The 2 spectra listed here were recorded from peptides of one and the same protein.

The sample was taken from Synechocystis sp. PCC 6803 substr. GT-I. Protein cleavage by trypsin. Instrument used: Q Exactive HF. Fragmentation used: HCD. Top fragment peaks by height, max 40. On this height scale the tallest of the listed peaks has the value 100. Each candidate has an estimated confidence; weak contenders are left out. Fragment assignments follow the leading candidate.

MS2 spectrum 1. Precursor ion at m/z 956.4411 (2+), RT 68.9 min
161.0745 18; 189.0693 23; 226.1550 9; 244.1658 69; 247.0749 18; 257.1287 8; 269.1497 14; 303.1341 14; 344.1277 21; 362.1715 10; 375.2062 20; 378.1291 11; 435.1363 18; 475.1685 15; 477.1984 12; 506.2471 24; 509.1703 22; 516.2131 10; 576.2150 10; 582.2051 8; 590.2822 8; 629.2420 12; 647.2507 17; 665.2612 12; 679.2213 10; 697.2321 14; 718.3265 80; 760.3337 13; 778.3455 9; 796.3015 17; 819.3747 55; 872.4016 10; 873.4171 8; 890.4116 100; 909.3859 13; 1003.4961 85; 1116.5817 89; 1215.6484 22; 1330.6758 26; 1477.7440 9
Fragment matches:
244.1658: y2
375.2062: y3
506.2471: y4
718.3265: y6
819.3747: y7
890.4116: y8
1003.4961: y9
1116.5817: y10
1215.6484: y11
1330.6758: y12
1477.7440: y13
189.0693: b2
435.1363: b4
582.2051: b5
697.2321: b6
796.3015: b7
909.3859: b8
226.1550: y2-18
872.4016: y8-18
679.2213: b6-18
161.0745: a2
247.0749: int(MD)
344.1277: int(PDM)
362.1715: int(FDV)
378.1291: int(DFD)
475.1685: int(PDMM)
477.1984: int(DFDV)
509.1703: int(MDFD)
Suggested sequence: GMMDFDVLIATPDMMPK
Confidence: 0.99
Alternatives: none

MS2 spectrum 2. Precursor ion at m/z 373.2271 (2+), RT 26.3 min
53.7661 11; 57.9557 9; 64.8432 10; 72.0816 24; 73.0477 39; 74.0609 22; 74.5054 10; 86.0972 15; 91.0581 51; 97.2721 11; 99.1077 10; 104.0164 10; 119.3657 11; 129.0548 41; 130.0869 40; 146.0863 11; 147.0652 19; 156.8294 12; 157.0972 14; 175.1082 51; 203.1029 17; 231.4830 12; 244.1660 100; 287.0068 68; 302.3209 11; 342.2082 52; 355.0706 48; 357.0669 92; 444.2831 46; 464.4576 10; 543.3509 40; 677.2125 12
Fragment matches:
244.1660: y2
444.2831: y4
543.3509: y5
203.1029: b2
130.0869: y1-17
74.0609: a1
175.1082: a2
72.0816: imm. V
86.0972: imm. L/I
Suggested sequence: TTVSLPK
Confidence: 0.95
Alternatives: none

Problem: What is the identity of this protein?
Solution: Large ribosomal subunit protein uL1 (rplA, P36236).

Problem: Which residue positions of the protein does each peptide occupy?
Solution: TTVSLPK (62-68), GMMDFDVLIATPDMMPK (108-124).

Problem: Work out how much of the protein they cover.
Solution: 24 of 238 residues covered (10%).